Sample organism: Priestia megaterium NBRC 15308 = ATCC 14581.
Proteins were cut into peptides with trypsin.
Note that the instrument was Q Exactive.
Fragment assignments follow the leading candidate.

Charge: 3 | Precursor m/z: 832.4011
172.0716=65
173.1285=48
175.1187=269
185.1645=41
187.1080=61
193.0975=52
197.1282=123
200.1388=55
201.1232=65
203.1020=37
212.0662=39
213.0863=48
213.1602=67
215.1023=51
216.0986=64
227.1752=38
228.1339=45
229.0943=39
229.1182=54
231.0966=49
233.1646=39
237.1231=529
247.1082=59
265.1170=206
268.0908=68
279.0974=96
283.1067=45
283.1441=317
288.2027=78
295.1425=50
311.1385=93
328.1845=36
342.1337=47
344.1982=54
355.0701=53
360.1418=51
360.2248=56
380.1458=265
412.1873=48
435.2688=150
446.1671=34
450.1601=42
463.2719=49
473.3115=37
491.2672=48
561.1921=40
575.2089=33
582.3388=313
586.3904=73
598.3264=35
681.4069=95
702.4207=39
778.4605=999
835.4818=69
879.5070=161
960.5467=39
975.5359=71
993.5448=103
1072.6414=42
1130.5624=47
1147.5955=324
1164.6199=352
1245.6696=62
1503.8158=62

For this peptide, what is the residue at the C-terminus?
R, arginine.

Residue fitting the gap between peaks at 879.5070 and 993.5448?
Observed 114.0378, residue mass 114.0429, matched to asparagine (N).

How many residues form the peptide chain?
21 amino acid residues.

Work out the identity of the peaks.
175.1187: y1 +R
288.2027: y2 +I
435.2688: y3 +F
582.3388: y4 +F
681.4069: y5 +V
778.4605: y6 +P
879.5070: y7 +T
993.5448: y8 +N
1164.6199: y10 +GN
311.1385: b2 +FY
412.1873: b3 +T
975.5359: y8-H2O
1147.5955: y10-NH3
1245.6696: y11-H2O
283.1441: a2
172.0716: int. GN
185.1645: int. LV-CO
197.1282: int. PV
201.1232: int. DL-CO
203.1020: int. TE-CO
213.0863: int. TE-H2O
213.1602: int. LV
216.0986: int. NT
229.0943: int. NN
229.1182: int. DL
231.0966: int. TE
237.1231: int. YT-CO
247.1082: int. YT-H2O
265.1170: int. YT
279.0974: int. YD
295.1425: int. FF
328.1845: int. DLV
344.1982: int. PVF
360.1418: int. TEE
450.1601: int. GNYD
491.2672: int. PVFF

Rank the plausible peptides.
FYTEEGNYDLVGNNTPVFFIR [0.99]

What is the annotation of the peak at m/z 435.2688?
m/z 435.2688: y3, the last 3 residues (FIR), charge 1+.

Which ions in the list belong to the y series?
y1, y2, y3, y4, y5, y6, y7, y8 and y10.

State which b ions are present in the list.
b2 and b3.

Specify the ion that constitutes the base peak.
The m/z 778.4605 peak is y6, meaning the last 6 residues (PVFFIR), charge 1+.